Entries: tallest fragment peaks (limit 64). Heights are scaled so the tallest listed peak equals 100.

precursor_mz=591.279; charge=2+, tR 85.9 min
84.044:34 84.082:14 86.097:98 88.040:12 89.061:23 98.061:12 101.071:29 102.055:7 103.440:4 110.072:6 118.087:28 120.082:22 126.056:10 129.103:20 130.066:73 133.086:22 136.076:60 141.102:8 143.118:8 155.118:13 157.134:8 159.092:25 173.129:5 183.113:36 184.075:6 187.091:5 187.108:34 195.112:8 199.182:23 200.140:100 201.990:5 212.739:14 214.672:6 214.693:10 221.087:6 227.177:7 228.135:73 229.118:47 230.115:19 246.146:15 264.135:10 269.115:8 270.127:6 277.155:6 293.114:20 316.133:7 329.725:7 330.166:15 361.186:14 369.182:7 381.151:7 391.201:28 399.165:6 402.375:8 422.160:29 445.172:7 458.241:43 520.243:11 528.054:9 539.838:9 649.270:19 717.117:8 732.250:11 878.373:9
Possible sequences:
1. NLYEEWTQV - 0.99
Mods: none
Intensity explained: 52%
Bond coverage: 5 of 8
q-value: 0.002
Protein match: Rho GTPase-activating protein 17 (ARHGAP17, Q68EM7)
Species: Homo sapiens
Neutral mass: 1180.543 Da
Order taken from the database: N1-L2, E5-T7
Identified fragments: 84.044: imm(E-H2O); 86.097: imm(L/I); 101.071: imm(Q); 102.055: imm(E); 118.087: y1; 136.076: imm(Y); 159.092: imm(W); 200.140: a2; 228.135: b2; 229.118: y2-NH3; 230.115: int TQ; 246.146: y2; 277.155: int LY; 293.114: int YE; 316.133: int EW; 330.166: y3-NH3; 391.201: b3; 422.160: int YEE; 445.172: int EEW; 520.243: b4

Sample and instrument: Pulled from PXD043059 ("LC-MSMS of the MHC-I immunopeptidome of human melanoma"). Organism(s): Homo sapiens. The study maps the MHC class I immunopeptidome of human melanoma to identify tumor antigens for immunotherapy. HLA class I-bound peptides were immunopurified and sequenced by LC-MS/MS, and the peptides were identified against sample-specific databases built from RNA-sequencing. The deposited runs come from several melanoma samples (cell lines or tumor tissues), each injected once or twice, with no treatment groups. Conditions of this sample: extract: MHC class I immunoprecipitated peptides. Prep note: protease digestion skipped. Instrument used: orbitrap.